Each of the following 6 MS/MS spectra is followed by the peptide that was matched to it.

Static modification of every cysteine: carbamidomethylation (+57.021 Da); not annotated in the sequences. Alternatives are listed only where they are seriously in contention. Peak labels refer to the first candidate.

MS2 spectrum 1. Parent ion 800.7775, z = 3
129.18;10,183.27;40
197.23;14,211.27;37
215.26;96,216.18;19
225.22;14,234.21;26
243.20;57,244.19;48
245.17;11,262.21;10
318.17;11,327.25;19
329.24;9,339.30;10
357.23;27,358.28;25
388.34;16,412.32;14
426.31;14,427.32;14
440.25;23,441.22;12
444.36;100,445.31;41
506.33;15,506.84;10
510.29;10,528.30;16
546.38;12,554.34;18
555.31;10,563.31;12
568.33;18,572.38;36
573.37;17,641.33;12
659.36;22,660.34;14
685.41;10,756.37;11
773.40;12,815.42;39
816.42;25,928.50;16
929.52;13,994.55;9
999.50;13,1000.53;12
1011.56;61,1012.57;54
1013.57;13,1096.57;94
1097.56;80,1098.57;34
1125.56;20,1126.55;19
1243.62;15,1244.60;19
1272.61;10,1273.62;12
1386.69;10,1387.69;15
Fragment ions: 129.18 y1-H2O | 215.26 a2 | 225.22 b2-H2O | 234.21 y2 | 243.20 b2 | 329.24 y3-H2O | 426.31 y4-H2O | 427.32 y4-NH3 | 444.36 y4 | 445.31 y4+i | 506.33 y9^2 | 554.34 y10-H2O^2 or y5-H2O | 563.31 y10^2 | 572.38 y5 | 573.37 y5+i | 685.41 y6 or a6 | 994.55 y9-NH3 | 1011.56 y9 | 1125.56 y10 | 1272.61 y11 | 1386.69 y12
Best match: EILPLFSTLNFNPDNIKPLSK (prob. 90%)
Elemental formula: C112H178N26O32; Error: +0.3 ppm

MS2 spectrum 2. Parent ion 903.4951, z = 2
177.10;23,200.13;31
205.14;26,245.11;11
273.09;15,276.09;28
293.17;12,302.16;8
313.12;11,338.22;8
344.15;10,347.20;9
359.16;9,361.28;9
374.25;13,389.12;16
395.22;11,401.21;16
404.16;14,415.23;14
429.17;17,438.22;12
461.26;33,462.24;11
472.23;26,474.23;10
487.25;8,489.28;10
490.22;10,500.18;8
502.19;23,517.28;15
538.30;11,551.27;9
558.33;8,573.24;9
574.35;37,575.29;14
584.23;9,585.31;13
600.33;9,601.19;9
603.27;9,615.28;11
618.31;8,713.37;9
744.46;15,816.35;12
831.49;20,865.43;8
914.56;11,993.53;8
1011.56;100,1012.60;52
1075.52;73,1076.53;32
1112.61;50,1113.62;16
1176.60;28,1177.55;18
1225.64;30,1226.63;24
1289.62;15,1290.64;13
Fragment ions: 177.10 a2 | 205.14 b2 | 276.09 b3 | 374.25 y3 | 404.16 b4 | 461.26 y4 | 462.24 y4+i | 489.28 a5 | 500.18 b5-NH3 | 517.28 b5 | 538.30 y10^2 | 574.35 y5 | 575.29 y5+i | 713.37 b7-H2O | 744.46 y7 | 831.49 y8 | 1075.52 y10 | 1076.53 y10+i | 1176.60 y11 | 1177.55 y11+i | 1289.62 y12 | 1290.64 y12+i
Best match: GFAQLLTPM[+15.9949]SGILSNIK (prob. 99%)
Elemental formula: C81H136N20O24S; Error: -0.0 ppm

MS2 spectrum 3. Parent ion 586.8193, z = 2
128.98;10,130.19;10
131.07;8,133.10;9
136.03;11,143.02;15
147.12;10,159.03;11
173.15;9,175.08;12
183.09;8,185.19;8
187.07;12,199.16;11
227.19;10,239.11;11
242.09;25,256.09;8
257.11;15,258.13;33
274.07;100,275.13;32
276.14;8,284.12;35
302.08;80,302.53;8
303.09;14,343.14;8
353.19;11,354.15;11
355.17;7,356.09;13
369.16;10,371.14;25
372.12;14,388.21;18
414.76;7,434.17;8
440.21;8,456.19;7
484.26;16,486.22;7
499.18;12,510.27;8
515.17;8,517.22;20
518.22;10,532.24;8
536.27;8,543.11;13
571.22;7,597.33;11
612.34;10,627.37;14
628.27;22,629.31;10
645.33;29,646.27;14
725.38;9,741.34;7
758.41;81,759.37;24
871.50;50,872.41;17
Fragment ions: 147.12 y1 | 159.03 immonium W | 257.11 y2-H2O | 258.13 y2-NH3 | 274.07 a2 | 284.12 b2-H2O | 302.08 b2 | 388.21 y3 | 510.27 b4-H2O | 517.22 y4 | 628.27 y5-NH3 or a5 | 645.33 y5 | 646.27 y5+i | 741.34 y6-NH3 | 758.41 y6 | 759.37 y6+i | 871.50 y7 | 872.41 y7+i
Best match: DWIIQELQK (prob. 99%)
Elemental formula: C54H85N13O16; Error: +0.3 ppm

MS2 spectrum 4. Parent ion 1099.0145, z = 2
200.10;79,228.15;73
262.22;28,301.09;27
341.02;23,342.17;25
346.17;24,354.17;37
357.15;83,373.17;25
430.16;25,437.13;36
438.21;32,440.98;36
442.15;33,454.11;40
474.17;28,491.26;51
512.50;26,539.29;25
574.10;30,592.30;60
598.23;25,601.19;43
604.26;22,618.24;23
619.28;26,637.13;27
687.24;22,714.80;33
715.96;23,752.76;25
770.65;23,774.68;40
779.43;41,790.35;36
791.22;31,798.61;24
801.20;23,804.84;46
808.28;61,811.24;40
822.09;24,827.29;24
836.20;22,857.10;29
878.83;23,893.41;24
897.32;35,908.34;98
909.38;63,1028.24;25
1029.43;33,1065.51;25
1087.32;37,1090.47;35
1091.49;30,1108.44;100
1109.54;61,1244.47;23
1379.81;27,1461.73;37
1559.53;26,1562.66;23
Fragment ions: 200.10 a2 | 228.15 b2 | 357.15 b3 | 373.17 y3-NH3 | 454.11 b4-NH3 | 474.17 y4-NH3 | 491.26 y4 | 592.30 y5 | 601.19 b5-NH3 | 618.24 b5 | 790.35 y14^2 or y7-NH3 | 908.34 y8 | 909.38 y8+i | 1108.44 y10 | 1109.54 y10+i | 1562.66 y14-NH3
Best match: NLENFEDNLSITNTTTNEK (prob. 90%)
Elemental formula: C91H145N25O38; Error: -1.7 ppm

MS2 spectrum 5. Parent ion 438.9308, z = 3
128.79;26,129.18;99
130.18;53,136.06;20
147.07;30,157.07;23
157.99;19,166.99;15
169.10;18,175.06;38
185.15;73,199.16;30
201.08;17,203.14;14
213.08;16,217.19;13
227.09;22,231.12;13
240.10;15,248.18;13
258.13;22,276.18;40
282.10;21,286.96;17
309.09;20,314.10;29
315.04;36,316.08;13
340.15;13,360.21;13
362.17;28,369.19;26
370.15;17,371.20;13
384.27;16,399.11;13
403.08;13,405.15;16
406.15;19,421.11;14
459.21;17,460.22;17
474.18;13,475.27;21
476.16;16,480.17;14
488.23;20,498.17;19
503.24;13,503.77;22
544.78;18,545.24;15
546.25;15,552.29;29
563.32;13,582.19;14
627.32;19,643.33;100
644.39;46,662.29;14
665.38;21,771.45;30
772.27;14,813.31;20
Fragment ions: 147.07 y1 | 185.15 a2 | 213.08 b2 | 258.13 y2-NH3 or y7^3 | 362.17 y3 | 369.19 a4 | 475.27 y4 | 503.77 y9^2 | 546.25 y5 | 552.29 y10^2 | 643.33 y6 | 644.39 y6+i | 771.45 y7 | 772.27 y7+i
Best match: VLPSFKPALSQK (prob. 99%)
Elemental formula: C62H103N15O16; Error: -0.1 ppm

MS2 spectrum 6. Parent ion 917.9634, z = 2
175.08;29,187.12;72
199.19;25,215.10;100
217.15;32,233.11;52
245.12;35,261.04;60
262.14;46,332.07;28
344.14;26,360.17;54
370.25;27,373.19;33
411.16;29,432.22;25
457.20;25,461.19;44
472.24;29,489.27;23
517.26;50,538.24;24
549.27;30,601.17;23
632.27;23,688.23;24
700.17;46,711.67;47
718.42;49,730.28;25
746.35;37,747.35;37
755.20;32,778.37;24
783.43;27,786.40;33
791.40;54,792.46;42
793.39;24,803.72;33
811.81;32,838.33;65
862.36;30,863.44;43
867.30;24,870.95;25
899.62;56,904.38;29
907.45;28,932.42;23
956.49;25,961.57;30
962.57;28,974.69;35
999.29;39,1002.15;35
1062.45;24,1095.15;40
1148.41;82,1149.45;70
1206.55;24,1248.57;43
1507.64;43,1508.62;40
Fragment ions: 187.12 a2 | 215.10 b2 | 370.25 y3-H2O | 517.26 y4 | 632.27 y5 | 746.35 y6 | 867.30 y14^2 | 932.42 y7 | 1148.41 y9 | 1149.45 y9+i | 1507.64 y12 | 1508.62 y12+i
Best match: TLIPYVSEWNDEQLK (prob. 90%)
Elemental formula: C84H127N19O27; Error: -1.4 ppm

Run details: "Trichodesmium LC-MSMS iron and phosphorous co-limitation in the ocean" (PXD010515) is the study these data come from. The material is from Trichodesmium erythraeum IMS101. Recorded for this sample: strain: IMS101. The peptides come from proteins digested with trypsin. Acquired on Orbitrap Fusion. Expect fragment mass errors of up to 0.5 m/z.